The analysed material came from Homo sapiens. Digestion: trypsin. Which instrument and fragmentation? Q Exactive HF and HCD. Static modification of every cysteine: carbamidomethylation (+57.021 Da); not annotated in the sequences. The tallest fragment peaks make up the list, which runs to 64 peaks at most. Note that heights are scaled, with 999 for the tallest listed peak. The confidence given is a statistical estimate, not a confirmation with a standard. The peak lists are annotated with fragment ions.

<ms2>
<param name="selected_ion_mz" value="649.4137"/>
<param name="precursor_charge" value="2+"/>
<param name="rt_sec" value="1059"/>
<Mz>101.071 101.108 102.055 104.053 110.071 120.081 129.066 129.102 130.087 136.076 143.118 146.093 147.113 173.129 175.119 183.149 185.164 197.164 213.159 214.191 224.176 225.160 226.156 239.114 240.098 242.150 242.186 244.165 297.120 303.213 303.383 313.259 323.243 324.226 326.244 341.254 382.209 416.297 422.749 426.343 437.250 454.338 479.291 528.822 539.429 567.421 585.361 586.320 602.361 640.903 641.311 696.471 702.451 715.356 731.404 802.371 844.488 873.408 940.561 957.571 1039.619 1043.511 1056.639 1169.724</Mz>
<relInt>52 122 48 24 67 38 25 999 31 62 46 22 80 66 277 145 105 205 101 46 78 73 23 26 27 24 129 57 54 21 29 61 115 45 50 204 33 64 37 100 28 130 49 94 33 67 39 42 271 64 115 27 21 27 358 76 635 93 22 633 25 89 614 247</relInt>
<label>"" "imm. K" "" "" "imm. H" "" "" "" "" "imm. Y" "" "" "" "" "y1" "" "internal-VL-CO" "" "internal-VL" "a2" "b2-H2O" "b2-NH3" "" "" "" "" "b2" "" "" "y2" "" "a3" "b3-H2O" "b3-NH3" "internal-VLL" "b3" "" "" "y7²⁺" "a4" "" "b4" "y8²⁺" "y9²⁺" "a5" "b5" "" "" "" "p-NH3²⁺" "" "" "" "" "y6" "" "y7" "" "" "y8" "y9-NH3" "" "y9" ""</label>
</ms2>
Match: IKVLLHAYGKR
Posterior probability: 0.70
Runners-up: KIVLLHAYGKR (0.15)
These differ by one swap of neighbours.